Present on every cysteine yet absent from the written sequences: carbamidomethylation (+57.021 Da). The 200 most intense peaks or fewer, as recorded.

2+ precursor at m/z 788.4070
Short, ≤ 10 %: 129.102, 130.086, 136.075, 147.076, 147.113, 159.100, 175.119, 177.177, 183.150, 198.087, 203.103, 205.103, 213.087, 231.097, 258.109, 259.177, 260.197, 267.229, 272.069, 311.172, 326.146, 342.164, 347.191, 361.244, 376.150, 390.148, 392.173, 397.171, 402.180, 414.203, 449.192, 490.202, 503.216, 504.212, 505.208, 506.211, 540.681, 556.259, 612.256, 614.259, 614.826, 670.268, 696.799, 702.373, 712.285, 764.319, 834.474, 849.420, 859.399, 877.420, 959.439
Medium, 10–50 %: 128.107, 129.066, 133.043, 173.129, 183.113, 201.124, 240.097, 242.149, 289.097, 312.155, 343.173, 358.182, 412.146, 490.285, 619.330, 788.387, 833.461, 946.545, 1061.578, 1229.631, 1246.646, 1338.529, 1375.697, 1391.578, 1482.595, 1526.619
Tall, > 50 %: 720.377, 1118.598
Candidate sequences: {"VTEQGDLITEETLK": 0.99}
Formula: C67H114N16O27
Calculated mass: 1574.8039 Da
Intensity explained: 57%
Backbone bonds with an ion: 12 of 13
Protein match: Isopropylmalate dehydrogenase-like domain-containing protein (GSPATT00025896001, A0EE35)
Residues: 60-73
Species: Paramecium tetraurelia
Precursor neutral mass: 1574.799 Da
Peaks accounted for: y1-H2O 129.102; y1-NH3 130.086; y1 147.113; a2 173.129; b2-H2O 183.113; b2 201.124; internal-TE-CO 203.103; internal-TE-H2O 213.087; internal-TE 231.097; internal-EQ-H2O 240.097; internal-EQ 258.109; y2 260.197; b3-H2O 312.155; y3 361.244; y4 490.285; b6-H2O 612.256; y11-H2O(2+) 614.826; y5 619.330; y6-H2O 702.373; y6 720.377; y7 833.461; y8 946.545; y9 1061.578; y10 1118.598; y11-NH3 1229.631; y11 1246.646; y12 1375.697

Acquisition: Origin (species): Paramecium tetraurelia. Peptides were produced with trypsin as the protease. The mass spectrometer used for acquisition was timsTOF Pro 2.